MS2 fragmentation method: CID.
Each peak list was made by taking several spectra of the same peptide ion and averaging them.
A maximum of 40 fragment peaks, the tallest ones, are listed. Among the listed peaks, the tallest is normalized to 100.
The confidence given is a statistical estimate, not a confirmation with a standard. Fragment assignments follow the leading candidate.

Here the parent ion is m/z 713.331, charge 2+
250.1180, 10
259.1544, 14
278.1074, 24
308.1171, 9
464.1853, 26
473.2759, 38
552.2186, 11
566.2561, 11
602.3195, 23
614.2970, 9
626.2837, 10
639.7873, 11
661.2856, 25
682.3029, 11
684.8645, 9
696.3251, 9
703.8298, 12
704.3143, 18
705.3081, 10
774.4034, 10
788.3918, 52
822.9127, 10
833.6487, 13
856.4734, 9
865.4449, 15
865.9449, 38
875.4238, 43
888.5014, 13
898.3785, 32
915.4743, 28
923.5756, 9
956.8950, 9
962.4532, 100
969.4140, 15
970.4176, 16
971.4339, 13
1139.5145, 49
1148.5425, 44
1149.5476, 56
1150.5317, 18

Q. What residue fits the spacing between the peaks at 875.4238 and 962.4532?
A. The residue mass of serine (S) is 87.0320, which matches the gap of 87.0294.

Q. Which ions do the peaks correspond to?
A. 473.2759 (y4); 602.3195 (y5); 788.3918 (y6); 875.4238 (y7); 962.4532 (y8); 278.1074 (b2); 464.1853 (b3); 566.2561 (y9-NH3 2+); 250.1180 (a2); 704.3143 (parent-H2O 2+)

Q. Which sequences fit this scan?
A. NYWSSWEGIQR - secure, 99%

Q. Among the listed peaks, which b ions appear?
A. b2 and b3.